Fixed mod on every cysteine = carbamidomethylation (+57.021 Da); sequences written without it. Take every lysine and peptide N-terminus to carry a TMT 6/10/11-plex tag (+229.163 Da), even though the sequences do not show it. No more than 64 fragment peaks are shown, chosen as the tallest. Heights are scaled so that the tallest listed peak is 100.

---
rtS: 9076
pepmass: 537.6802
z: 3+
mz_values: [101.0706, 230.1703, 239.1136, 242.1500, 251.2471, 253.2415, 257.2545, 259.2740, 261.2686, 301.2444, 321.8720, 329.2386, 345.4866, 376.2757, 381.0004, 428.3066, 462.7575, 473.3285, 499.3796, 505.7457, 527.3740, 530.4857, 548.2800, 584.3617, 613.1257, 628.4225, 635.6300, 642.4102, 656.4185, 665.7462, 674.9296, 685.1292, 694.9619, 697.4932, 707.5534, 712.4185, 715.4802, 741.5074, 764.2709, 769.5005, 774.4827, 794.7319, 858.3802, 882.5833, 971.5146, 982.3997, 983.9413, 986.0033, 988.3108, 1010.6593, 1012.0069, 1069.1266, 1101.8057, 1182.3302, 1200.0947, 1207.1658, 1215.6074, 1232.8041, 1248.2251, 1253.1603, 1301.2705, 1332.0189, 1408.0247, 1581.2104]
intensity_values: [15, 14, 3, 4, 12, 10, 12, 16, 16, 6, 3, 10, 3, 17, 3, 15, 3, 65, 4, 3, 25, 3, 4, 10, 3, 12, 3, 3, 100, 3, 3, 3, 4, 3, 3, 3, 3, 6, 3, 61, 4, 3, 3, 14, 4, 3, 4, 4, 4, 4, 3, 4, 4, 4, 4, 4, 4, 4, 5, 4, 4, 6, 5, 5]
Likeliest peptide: VVVELLQQPK
ID confidence: 99%
Mods: only the fixed ones
Molecular formula: C69[13C]8H133N15[15N]2O19
Calculated monoisotopic mass: 1610.0173 Da
Cleavages seen: 8 of 9
Taxon: Mytilus galloprovincialis
Measured neutral mass: 1610.019 Da
Order not fixed by the main ion series: none
Annotation: 376.28 is y1 | 473.33 is y2 | 329.24 is b1 | 428.31 is b2 | 527.37 is b3 | 656.42 is b4 | 769.50 is b5 | 882.58 is b6 | 584.36 is y3-NH3 | 712.42 is y4-NH3 | 301.24 is a1 | 499.38 is a3 | 628.42 is a4 | 741.51 is a5 | 242.15 is int(LQ) | 101.07 is Q immonium | 230.17 is intact tag

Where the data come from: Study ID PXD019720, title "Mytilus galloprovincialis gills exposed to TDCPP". The analysed material came from Mytilus galloprovincialis. Recorded for this sample: run type: fraction series; material: gills; mixed conditions: control, solvent control (acetone) and TDCPP 10 µg/L at 7 and 28 days; extract: high pH reversed-phase peptide fraction; fraction: fraction 7. Protease for the digest: trypsin. MS/MS acquired on LTQ Orbitrap Elite.